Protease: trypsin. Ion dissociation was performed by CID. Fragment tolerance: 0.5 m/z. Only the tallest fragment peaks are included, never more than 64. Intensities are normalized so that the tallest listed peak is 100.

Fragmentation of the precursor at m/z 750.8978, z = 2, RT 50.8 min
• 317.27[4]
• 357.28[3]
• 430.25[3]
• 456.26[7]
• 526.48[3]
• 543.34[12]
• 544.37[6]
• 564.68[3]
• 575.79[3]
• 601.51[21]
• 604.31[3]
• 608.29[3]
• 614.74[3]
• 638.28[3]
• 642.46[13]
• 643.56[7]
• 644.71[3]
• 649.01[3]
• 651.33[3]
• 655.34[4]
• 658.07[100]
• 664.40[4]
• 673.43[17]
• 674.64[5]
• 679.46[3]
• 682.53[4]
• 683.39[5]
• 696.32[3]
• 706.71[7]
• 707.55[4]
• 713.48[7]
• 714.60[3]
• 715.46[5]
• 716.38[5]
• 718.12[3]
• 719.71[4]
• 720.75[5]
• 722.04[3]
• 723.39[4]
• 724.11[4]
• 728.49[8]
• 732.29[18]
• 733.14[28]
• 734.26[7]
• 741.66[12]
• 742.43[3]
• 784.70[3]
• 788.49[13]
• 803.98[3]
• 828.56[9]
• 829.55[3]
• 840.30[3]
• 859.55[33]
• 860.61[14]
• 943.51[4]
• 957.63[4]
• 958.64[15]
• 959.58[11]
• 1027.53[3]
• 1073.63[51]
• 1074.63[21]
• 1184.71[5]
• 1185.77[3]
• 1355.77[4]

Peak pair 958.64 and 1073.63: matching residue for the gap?
gap=114.99; residue=aspartate (D); residue mass=115.03

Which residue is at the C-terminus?
Lysine, written K.

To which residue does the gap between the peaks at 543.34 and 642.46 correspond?
The peaks are 99.12 apart, matching valine (V) with residue mass 99.07.

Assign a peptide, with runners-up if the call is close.
ADLKDVADENIGLK (confident, 99%)

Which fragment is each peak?
y3 = 317.27; b5 = 543.34; y11^2 = 601.51; b6 = 642.46; b6 M+1 = 643.56; y12^2 = 658.07; y6 = 673.43; b7 = 713.48; b7 M+1 = 714.60; y13^2 = 715.46; y7 = 788.49; b8 = 828.56; b8 M+1 = 829.55; y8 = 859.55; y8 M+1 = 860.61; b9 = 957.63; y9 = 958.64; y9 M+1 = 959.58; y10 = 1073.63; y10 M+1 = 1074.63

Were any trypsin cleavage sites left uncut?
1, C-terminal to K4.

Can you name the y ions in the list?
y3, y6, y7, y8, y9, y10, y11, y12 and y13.

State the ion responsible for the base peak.
The signal at m/z 658.07 corresponds to y12^2, namely the last 12 residues (LKDVADENIGLK), charge 2+.